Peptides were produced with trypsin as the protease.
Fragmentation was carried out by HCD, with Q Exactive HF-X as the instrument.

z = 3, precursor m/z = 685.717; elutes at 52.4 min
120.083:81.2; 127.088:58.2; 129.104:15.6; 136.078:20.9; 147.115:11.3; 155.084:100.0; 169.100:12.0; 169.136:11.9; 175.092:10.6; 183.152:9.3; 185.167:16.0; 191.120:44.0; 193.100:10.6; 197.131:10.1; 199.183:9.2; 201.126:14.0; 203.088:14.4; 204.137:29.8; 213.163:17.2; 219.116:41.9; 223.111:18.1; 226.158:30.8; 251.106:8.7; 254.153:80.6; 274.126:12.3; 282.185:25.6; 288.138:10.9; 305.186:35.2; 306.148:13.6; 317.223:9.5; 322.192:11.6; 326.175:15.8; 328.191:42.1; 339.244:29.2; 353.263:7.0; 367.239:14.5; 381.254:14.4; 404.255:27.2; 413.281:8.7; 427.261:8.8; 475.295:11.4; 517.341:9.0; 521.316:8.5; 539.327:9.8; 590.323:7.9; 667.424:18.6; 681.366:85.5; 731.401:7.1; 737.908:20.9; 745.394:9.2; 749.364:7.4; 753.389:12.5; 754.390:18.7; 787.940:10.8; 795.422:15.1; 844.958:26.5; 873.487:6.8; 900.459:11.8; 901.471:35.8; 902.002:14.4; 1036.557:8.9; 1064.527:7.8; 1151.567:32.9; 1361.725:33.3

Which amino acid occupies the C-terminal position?
K, lysine.

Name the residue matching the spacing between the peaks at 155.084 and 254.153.
With a residue mass of 99.068, valine (V) matches the gap of 99.069.

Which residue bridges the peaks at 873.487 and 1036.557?
Observed 163.070, residue mass 163.063, matched to tyrosine (Y).

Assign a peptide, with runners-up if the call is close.
1) GPVIVDIPIDYKDNQALGK: 0.99

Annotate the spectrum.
{"y_1": 147.115, "y_2": 204.137, "y_3": 317.223, "y_7": 745.394, "y_8": 873.487, "y_9": 1036.557, "y_12": 1361.725, "y_12 2+": 681.366, "y_13 2+": 737.908, "y_14 2+": 795.422, "y_15 2+": 844.958, "b_2": 155.084, "b_3": 254.153, "b_4": 367.239, "y_1-H2O": 129.104, "a_2": 127.088, "a_3": 226.158, "a_4": 339.244, "internal PV-CO": 169.136, "internal VI-CO": 185.167, "internal PV": 197.131, "internal VI": 213.163, "internal DIP": 326.175, "internal IVD": 328.191, "internal VIVD": 427.261, "imm. Y": 136.078}

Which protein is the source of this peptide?
Acetolactate synthase AlsS (alsS, A0AAW9KDF4, Carnobacterium maltaromaticum), residues 528 to 546.

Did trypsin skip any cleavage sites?
Yes, 1: after K12.

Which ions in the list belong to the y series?
y1, y2, y3, y7, y8, y9, y12, y13, y14 and y15.

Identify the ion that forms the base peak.
The ion b_2 accounts for m/z 155.084: the first 2 residues (GP), charge 1+.